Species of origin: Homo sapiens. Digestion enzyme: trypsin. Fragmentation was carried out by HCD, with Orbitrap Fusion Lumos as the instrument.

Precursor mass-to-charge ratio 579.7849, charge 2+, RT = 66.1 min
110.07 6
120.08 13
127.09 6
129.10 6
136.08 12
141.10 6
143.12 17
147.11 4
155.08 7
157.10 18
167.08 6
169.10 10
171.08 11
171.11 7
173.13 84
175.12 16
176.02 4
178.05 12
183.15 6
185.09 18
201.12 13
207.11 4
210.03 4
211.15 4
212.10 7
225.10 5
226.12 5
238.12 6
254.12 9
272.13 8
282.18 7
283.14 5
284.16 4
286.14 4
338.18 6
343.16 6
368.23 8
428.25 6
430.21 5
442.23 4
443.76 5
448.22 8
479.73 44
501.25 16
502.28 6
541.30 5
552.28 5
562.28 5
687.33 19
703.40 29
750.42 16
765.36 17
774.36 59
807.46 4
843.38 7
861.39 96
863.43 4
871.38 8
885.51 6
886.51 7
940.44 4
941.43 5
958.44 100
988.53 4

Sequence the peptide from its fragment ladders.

For precursor m/z 579.7849 and charge 2+: neutral mass 1157.555 Da.

y series, C-terminal end first, starting from the mass of water plus a proton (19.018):
y1 175.12: +156.10 = R
y2 338.18: +163.06 = Y
y3 501.25: +163.07 = Y
y4 687.33: +186.08 = W
y5 774.36: +87.03 = S
y6 861.39: +87.03 = S
y7 958.44: +97.05 = P
End of the y ladder to MH+: 200.12 = a gap, perhaps L/I + S, or T + V

Combined: [200.12]PSSWYYR. These steps give only the mass of each gap.

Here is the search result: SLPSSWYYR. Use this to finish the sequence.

200.12: SL, 200.116 by calculation
Its calculated mass is 1157.551 Da, and the precursor gives 1157.555.

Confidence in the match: almost certain, 99%
Annotated peaks:
immonium Y 136.08
internal-PS-CO 157.10
internal-PS-H2O 167.08
a2 173.13
y1 175.12
internal-LP-CO 183.15
internal-PS 185.09
b2 201.12
internal-LP 211.15
internal-PSS-H2O 254.12
internal-PSS 272.13
y2 338.18
y7++ 479.73
y3 501.25
y4 687.33
y5 774.36
y6-H2O 843.38
y6 861.39
y7-H2O 940.44
y7-NH3 941.43
y7 958.44